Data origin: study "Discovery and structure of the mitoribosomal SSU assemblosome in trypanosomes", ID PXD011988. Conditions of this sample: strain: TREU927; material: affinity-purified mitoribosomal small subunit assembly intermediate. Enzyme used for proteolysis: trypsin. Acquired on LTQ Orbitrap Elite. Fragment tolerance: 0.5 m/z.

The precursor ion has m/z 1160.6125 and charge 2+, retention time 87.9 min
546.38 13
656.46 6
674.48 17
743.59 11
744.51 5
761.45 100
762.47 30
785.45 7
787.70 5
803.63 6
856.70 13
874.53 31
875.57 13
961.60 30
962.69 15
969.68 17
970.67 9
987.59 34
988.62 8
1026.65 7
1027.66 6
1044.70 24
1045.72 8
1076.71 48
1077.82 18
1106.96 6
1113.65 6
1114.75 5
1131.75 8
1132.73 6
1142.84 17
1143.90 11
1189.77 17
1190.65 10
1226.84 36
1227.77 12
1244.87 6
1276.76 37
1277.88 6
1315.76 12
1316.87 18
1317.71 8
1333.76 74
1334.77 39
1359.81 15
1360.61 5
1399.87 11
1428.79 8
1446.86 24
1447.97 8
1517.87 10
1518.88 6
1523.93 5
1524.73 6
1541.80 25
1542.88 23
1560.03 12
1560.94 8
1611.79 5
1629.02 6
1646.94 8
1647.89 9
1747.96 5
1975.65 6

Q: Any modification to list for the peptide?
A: None to report.

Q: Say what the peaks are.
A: y5 (546.38) | y7 +SQ (761.45) | y9 +SI (961.60) | y10 +D (1076.71) | y11 +L (1189.77) | y12 +S (1276.76) | y13 +G (1333.76) | y15 +AL (1517.87) | y17 +TE (1747.96) | b7 (803.63) | b10 +ALG (1044.70) | b11 +S (1131.75) | b12 +L (1244.87) | b13 +D (1359.81) | b15 +SI (1560.03) | y13-H2O (1315.76) | b7-H2O (785.45) | b9-H2O (969.68) | b10-H2O (1026.65) | b11-H2O (1113.65) | b12-H2O (1226.84) | y6 or b6 (674.48) | y8 or b8 (874.53) | b9 or y19 2+ (987.59) | y14 or b14 (1446.86) | y7 iso1 (762.47) | y9 iso1 (962.69) | b10 iso1 (1045.72) | y10 iso1 (1077.82) | b11 iso1 (1132.73) | y11 iso1 (1190.65) | y12 iso1 (1277.88) | y13 iso1 (1334.77) | b13 iso1 (1360.61) | y15 iso1 (1518.88) | b15 iso1 (1560.94)

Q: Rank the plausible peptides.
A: AFQILTEALGSLDSISQNSGLR - confident

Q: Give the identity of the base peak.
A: m/z 761.45 is y7: the last 7 residues (SQNSGLR), charge 1+.

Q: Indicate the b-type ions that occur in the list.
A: b7, b10, b11, b12, b13 and b15.